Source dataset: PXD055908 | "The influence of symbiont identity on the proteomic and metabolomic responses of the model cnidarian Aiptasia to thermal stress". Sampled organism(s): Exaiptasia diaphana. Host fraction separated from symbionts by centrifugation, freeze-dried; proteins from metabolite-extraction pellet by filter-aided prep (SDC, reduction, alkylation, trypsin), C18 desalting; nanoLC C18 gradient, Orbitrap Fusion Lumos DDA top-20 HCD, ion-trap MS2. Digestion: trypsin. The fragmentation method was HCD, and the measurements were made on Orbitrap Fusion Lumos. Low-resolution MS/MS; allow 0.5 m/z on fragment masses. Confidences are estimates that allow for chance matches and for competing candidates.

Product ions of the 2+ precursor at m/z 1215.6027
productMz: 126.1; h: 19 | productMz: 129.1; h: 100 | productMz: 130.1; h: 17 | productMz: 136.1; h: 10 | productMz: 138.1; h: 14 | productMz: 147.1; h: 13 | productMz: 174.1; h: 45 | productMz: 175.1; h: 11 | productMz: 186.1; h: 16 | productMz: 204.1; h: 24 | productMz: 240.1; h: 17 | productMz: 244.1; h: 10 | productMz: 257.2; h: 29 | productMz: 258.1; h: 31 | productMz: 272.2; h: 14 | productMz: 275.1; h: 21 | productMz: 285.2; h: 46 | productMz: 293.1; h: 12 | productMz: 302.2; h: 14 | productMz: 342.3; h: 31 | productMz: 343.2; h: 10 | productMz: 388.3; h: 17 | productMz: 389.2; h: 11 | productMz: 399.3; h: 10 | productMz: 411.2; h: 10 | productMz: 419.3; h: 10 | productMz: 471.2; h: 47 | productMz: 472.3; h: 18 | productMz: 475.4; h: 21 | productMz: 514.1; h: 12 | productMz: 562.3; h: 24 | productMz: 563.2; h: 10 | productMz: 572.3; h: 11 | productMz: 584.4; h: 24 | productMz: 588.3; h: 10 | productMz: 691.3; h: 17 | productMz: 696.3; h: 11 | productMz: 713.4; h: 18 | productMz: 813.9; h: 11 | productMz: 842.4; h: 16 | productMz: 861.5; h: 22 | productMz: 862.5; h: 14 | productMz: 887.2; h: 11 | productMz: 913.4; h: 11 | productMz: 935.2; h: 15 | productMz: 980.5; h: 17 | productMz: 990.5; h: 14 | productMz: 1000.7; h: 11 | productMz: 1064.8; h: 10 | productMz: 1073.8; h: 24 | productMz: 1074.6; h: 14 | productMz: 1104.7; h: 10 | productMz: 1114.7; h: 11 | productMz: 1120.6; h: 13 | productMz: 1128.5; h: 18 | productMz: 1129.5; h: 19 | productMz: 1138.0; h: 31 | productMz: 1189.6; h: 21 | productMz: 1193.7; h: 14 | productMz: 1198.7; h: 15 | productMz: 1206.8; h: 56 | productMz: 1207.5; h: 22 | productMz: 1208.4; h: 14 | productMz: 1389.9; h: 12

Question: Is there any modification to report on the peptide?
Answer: Yes. The peptide carries the following: carbamidomethylation on the N-terminus.

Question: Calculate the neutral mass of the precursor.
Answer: The neutral mass is 2429.191 Da, from (m/z − 1.00728) × 2.

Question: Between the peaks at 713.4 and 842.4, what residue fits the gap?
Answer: The gap amounts to 129.0; the matching residue is glutamate (E) at residue mass 129.0.

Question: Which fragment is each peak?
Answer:
129.1 a1
147.1 y1
257.2 a2 or y2-H2O
258.1 y2-NH3
275.1 y2
285.2 b2
342.3 b3
388.3 y3
471.2 b4
472.3 b4 iso1
475.4 y4
562.3 y5
563.2 y5 iso1
584.4 b5
691.3 y6
696.3 b6-NH3
713.4 b6
842.4 b7
861.5 y8
862.5 y8 iso1
913.4 b8
935.2 b16++
980.5 y17++
990.5 y9
1073.8 y19++
1138.0 y20++
1206.8 parent-H2O++

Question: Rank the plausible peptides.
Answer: [Carbamidomethyl]-VQGELEEAEERIEGLESSLQK [probable, 90%]